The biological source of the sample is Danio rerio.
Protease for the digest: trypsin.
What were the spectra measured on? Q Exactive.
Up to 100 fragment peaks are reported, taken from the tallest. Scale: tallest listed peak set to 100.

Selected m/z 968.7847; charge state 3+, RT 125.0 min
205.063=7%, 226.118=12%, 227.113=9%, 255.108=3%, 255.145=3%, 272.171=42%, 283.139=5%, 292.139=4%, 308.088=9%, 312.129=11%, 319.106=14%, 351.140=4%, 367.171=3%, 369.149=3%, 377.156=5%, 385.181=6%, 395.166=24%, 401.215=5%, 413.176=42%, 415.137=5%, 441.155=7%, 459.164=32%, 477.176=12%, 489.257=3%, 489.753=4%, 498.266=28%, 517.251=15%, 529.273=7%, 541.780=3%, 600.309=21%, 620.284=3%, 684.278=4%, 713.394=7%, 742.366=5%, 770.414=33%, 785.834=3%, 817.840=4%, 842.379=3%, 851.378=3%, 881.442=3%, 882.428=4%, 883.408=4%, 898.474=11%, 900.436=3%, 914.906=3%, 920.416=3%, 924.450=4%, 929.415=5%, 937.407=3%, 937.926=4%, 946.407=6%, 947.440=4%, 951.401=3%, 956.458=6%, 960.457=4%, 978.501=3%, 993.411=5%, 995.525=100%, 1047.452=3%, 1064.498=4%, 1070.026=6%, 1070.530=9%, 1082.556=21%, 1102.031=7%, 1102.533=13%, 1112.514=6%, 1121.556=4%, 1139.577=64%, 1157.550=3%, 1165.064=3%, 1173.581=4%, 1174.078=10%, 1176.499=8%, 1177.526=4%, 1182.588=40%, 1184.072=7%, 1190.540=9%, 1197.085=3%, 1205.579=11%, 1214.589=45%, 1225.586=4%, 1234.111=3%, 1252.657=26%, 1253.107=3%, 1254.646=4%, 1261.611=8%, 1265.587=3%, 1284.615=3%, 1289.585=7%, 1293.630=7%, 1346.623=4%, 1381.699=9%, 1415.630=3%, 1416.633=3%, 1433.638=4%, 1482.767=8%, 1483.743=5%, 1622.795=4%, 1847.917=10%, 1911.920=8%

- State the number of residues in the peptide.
  29 amino acid residues.

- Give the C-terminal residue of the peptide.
  The residue is arginine (R).

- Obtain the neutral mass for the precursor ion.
  2903.332 Da = 3 × (m/z − 1.00728).

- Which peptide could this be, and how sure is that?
  1) GGGM(ox)GTPQGPHPQGM(ox)TELGSPQGLAQEPR, very high

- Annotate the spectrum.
  995.525,y9+
1139.577,y11+
1214.589,y23++
272.171,y2+
413.176,b6-CH4SO+
1182.588,y23-CH4SO++
770.414,y7+
459.164,b6-H2O+
498.266,y9++
1252.657,y12+
600.309,y5+
1082.556,y10+
517.251,int. PQGPH
319.106,b4+
1102.533,y21++ 13C
477.176,b6+
226.118,int. PQ
898.474,y8+
312.129,b5-CH4SO+
1205.579,y23-H2O++
1847.917,y18-CH4SO+
1070.530,y21-CH4SO++ 13C
1381.699,y13+
1911.920,y18+
529.273,y4+
713.394,y6+
1102.031,y21++
1293.630,y25++
205.063,int. GM(ox)
946.407,b20-H2O++
1070.026,y21-CH4SO++
956.458,y18++
993.411,b11+
283.139,int. PQG
401.215,y3+
929.415,b11-CH4SO+
684.278,b8-H2O+
489.753,y9-NH3++
817.840,b17-H2O++
292.139,int. GPH
255.145,y2-NH3+
489.257,y9-H2O++
978.501,y9-NH3+
1157.550,y22-NH3++
541.780,y10++
1284.615,y25-H2O++
255.108,b4-CH4SO+
881.442,y8-NH3+

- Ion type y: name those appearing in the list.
  y2, y3, y4, y5, y6, y7, y8, y9, y10, y11, y12, y13, y18, y21, y23 and y25.